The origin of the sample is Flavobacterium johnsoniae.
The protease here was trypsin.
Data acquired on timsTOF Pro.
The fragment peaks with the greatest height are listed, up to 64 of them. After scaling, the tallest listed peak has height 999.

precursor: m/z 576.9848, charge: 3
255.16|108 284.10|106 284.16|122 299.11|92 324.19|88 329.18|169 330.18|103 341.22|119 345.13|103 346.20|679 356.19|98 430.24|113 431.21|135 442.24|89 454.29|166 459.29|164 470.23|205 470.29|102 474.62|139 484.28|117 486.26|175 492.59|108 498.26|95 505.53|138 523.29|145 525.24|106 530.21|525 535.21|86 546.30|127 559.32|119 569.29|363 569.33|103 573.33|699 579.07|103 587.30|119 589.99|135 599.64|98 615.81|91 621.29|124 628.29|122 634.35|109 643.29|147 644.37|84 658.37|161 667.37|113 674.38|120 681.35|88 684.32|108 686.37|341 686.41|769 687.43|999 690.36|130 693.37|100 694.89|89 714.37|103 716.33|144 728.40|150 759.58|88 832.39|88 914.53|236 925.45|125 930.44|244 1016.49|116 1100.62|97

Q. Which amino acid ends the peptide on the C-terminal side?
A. K (lysine).

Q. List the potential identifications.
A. TSLVEGVEN[Deamidated]ILNLQAK
Match confidence: 98%

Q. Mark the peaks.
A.
284.16: b3-H2O
329.18: y3-NH3
341.22: ILN internal
346.20: y3
459.29: y4
569.29: b6-H2O
573.33: y5
587.30: b6
658.37: a7
686.37: b7
686.41: y6
914.53: y8
930.44: b9

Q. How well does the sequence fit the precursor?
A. The error is +1.2 ppm relative to the theoretical m/z of 576.9841.

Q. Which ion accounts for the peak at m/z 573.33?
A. m/z 573.33 is due to y5, that is, the last 5 residues (NLQAK), charge 1+.